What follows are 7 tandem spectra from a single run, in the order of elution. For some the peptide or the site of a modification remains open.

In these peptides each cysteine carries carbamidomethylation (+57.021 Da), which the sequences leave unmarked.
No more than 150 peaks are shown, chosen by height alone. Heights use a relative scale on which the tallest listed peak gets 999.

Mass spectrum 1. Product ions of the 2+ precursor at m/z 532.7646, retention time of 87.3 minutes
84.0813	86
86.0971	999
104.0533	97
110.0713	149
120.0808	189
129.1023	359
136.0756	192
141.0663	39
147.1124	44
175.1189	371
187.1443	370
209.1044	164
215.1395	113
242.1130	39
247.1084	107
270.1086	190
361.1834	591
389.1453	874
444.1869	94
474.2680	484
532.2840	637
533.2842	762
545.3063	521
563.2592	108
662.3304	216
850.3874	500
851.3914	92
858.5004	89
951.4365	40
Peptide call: LTGMVEQMR
ID confidence: 99%
Matched intensity: 44% | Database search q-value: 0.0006 | Protein match: FAD-dependent protein C-terminal domain-containing protein (PP_1134, Q88NS1) | Location: 209-217 | Protein's organism: Pseudomonas putida
Fragment annotation:
- L/I immonium, 86.10
- M immonium, 104.05
- y1, 175.12
- a2, 187.14
- b2, 215.14
- EQM internal, 389.15
- y4, 563.26
- y5, 662.33
- y7, 850.39
- y7 isotope, 851.39
- y8, 951.44

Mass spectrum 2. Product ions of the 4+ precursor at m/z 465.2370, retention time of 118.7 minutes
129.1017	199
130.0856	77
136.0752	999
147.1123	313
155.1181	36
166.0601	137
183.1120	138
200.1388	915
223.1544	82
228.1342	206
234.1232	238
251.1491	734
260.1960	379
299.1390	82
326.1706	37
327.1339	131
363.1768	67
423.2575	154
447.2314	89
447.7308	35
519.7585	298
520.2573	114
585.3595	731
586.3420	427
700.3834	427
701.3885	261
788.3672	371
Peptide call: LHPQHPNVDYAYYLK
ID confidence: 90%
Matched intensity: 47% | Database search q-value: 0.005 | Protein match: Outer membrane protein assembly factor BamD (bamD, Q88Q73) | Location: 97-111 | Protein's organism: Pseudomonas putida
Fragment annotation:
- y1-H2O, 129.10
- y1-NH3, 130.09
- Y immonium, 136.08
- y1, 147.11
- a2, 223.15
- b2, 251.15
- y2, 260.20
- YY-CO internal, 299.14
- YY internal, 327.13
- HPQ internal, 363.18
- y3, 423.26
- b9²⁺, 519.76
- b9²⁺ isotope, 520.26

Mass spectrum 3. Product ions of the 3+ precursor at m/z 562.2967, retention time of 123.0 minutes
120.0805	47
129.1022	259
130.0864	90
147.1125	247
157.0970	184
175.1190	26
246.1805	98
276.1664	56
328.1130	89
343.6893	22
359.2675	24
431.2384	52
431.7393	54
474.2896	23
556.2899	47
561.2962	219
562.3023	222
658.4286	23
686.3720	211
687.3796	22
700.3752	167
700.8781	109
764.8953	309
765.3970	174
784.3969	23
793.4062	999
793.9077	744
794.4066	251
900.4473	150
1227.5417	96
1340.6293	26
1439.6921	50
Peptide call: VGESLREVEPDDLVK
ID confidence: 98%
Matched intensity: 81% | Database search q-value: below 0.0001 | Protein match: ATP-dependent Clp protease ATP-binding subunit ClpX (clpX, Q88KI9) | Location: 299-313 | Protein's organism: Pseudomonas putida
Fragment annotation:
- a2, 129.10
- y1-NH3, 130.09
- y1, 147.11
- b2, 157.10
- y2, 246.18
- PDD internal, 328.11
- y6²⁺, 343.69
- y3, 359.27
- y4, 474.29
- p-H2O³⁺, 556.29
- y6, 686.37
- y6 isotope, 687.38
- y12²⁺, 700.38
- y12²⁺ isotope, 700.88
- y13²⁺, 764.90
- y13²⁺ isotope, 765.40
- y14-H2O²⁺, 784.40
- y14²⁺, 793.41
- y14²⁺ isotope, 793.91
- y14²⁺ 2nd isotope, 794.41
- b13, 1439.69

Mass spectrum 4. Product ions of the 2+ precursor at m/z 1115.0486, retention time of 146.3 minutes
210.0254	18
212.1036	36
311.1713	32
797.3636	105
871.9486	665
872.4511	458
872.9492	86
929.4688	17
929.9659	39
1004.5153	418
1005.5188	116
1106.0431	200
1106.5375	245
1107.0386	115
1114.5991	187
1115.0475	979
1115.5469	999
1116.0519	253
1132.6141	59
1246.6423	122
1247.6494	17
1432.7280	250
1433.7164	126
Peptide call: ELEDPNVWNKPEYAQALGR
ID confidence: 90%
Matched intensity: 93% | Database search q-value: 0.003 | Protein match: Peptide chain release factor 2 (prfB, A0A140FW22) | Location: 39-57 | Protein's organism: Pseudomonas putida
Fragment annotation:
- PN internal, 212.10
- PNV internal, 311.17
- b7, 797.36
- y15²⁺, 871.95
- y15²⁺ isotope, 872.45
- y15²⁺ 2nd isotope, 872.95
- y16²⁺, 929.47
- y9, 1004.52
- y9 isotope, 1005.52
- p-H2O²⁺, 1106.04
- p-H2O²⁺ isotope, 1106.54
- p-H2O²⁺ 2nd isotope, 1107.04
- p²⁺, 1115.05
- p²⁺ isotope, 1115.55
- p²⁺ 2nd isotope, 1116.05
- y10, 1132.61
- y11, 1246.64
- y11 isotope, 1247.65
- y12, 1432.73

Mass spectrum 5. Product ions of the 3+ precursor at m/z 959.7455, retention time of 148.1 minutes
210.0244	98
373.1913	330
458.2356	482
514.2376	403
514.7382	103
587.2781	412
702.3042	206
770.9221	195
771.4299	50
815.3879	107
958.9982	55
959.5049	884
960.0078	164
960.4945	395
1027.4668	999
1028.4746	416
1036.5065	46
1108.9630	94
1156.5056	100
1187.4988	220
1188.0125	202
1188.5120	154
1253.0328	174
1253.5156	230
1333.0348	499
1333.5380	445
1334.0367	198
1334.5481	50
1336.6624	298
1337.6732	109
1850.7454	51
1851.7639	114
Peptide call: LVCMSAFRAPDDDQDEPDLDEPADR
ID confidence: 90%
Matched intensity: 65% | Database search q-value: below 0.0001 | Protein match: Lipoprotein (PP_2020, Q88LB5) | Location: 93-117 | Protein's organism: Pseudomonas putida
Fragment annotation:
- b3, 373.19
- y4, 458.24
- y9²⁺, 514.24
- y9²⁺ isotope, 514.74
- y5, 587.28
- y6, 702.30
- y7, 815.39
- y9, 1027.47
- y9 isotope, 1028.47
- b9, 1036.51
- y10, 1156.51
- y21²⁺, 1187.50
- y22²⁺, 1253.03
- y11-H2O, 1253.52
- y23²⁺, 1333.03
- y23²⁺ isotope, 1333.54
- y23²⁺ 2nd isotope, 1334.04
- y23²⁺ 3rd isotope, 1334.55

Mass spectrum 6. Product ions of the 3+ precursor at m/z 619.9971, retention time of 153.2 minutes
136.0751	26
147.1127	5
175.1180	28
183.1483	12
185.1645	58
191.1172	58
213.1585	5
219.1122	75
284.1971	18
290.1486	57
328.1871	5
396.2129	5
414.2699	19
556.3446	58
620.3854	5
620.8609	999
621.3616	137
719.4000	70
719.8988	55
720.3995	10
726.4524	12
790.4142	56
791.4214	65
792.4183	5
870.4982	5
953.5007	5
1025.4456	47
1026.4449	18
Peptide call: FAAMPIEEVAKDPQALK
ID confidence: 65%
Close rivals: FAAMPLEEVAKDPQALK (confidence 25%)
Fragment annotation, assuming the first:
- y1, 147.11
- a2, 191.12
- b2, 219.11
- b3, 290.15
- y5, 556.34
- y13²⁺, 719.40
- y13²⁺ isotope, 719.90
- y13²⁺ 2nd isotope, 720.40
- y8, 870.50

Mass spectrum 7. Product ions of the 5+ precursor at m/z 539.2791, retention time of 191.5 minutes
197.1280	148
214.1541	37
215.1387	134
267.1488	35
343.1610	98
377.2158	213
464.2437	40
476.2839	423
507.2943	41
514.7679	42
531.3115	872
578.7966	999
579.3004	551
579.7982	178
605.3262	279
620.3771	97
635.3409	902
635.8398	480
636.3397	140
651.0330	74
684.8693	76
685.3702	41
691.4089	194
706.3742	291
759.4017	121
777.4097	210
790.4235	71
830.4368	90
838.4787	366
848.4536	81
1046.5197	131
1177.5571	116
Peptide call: VDGAVVDKDFMFVLGATHVCQAGKK
ID confidence: 90%
Matched intensity: 51% | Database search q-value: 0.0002 | Protein match: Tyrosine--tRNA ligase (tyrS, Q88QQ2) | Location: 365-389 | Protein's organism: Pseudomonas putida
Fragment annotation:
- b4, 343.16
- y8²⁺, 464.24
- y9²⁺, 514.77
- y11²⁺, 578.80
- y11²⁺ isotope, 579.30
- y11²⁺ 2nd isotope, 579.80
- y12²⁺, 635.34
- y12²⁺ isotope, 635.84
- y12²⁺ 2nd isotope, 636.34
- y13²⁺, 684.87
- y13²⁺ isotope, 685.37
- y7, 790.42
- b10, 1046.52
- b11, 1177.56
Probable co-eluting peptide: EIAYFFAATEVTTR, charge 3, m/z 540.28; its peaks: y3 377.22, y4 476.28, y5 605.33, y6 706.37, y7 777.41

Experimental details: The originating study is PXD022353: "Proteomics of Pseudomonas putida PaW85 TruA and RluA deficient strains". The sample material stems from Pseudomonas putida KT2440. Conditions of this sample: strain: PaW85 (KT2440 isogenic); material: whole cells; genotype: truA deletion; medium: M9 glucose + casamino acids; time: mid-log phase. The proteins were cleaved with trypsin. Which instrument? LTQ Orbitrap XL.